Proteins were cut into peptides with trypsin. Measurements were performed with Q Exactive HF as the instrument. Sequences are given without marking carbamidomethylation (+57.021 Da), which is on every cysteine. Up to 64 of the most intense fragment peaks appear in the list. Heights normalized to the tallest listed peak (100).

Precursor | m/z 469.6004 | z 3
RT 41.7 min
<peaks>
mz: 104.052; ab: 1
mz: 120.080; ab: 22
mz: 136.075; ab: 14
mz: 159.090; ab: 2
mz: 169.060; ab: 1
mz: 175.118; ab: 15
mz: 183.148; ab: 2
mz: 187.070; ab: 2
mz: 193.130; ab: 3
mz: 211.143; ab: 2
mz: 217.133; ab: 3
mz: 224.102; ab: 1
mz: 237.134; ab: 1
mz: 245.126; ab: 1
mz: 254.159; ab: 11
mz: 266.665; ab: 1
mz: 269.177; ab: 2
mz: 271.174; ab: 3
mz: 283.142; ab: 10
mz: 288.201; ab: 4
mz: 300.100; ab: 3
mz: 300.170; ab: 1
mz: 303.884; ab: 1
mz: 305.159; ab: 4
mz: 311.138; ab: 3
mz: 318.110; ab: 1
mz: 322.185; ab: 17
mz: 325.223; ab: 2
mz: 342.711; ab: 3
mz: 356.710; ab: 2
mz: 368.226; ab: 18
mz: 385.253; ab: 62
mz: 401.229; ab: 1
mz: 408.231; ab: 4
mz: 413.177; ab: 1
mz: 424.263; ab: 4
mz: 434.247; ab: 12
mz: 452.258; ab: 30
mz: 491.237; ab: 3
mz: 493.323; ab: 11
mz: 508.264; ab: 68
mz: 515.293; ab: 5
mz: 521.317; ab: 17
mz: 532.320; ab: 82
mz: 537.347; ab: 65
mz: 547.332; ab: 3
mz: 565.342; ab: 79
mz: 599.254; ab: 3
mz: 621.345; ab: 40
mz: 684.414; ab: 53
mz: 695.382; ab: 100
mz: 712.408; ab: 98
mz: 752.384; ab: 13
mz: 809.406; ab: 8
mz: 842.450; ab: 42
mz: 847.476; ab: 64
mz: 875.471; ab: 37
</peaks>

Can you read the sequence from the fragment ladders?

Precursor m/z 469.6004 at 3+ works out to 1405.779 Da neutral mass.

y ions, from the C-terminus, starting at water plus a proton (19.018):
y1 175.118: +156.100 = R
y2 288.201: +113.083 = L/I
y3 385.253: +97.052 = P
y4 532.320: +147.067 = F
y5 695.382: +163.062 = Y
y6 842.450: +147.068 = F
Interval from the last y ion to the full peptide (MH+): 564.34 = a gap, left open

From the N-terminus, the b series, with one proton (1.007) as its origin:
b2 254.159: +253.152 = a gap that fits P + R (order open)
b4 452.258: +198.099 = a gap that fits P + T (order open)
b5 565.342: +113.084 = L/I
b6 712.408: +147.066 = F
b7 875.471: +163.063 = Y

So far the sequence reads <gap 253.152><gap 198.099>LFYFPLR, with masses in place of the unread parts. I and L are not distinguished.

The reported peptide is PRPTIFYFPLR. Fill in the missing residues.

The gap of 253.152 is PR, calculated 253.154.
The gap of 198.099 is PT, calculated 198.100.
Calculated mass 1405.787 Da; observed 1405.779 Da.

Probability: 99%
Matched peaks:
120.08	Imm-F
136.08	Imm-Y
175.12	y1
183.15	PL-CO internal
193.13	y3++
211.14	PL internal
217.13	FP-CO internal
237.13	b2-NH3
245.13	FP internal
254.16	b2
266.67	y4++
271.17	y2-NH3
283.14	FY-CO internal
288.20	y2
311.14	FY internal
356.71	b6++
368.23	y3-NH3
385.25	y3
424.26	a4
434.25	b4-H2O
452.26	b4
515.29	y4-NH3
532.32	y4
537.35	a5
547.33	b5-H2O
565.34	b5
684.41	a6
695.38	y5
712.41	b6
842.45	y6
847.48	a7
875.47	b7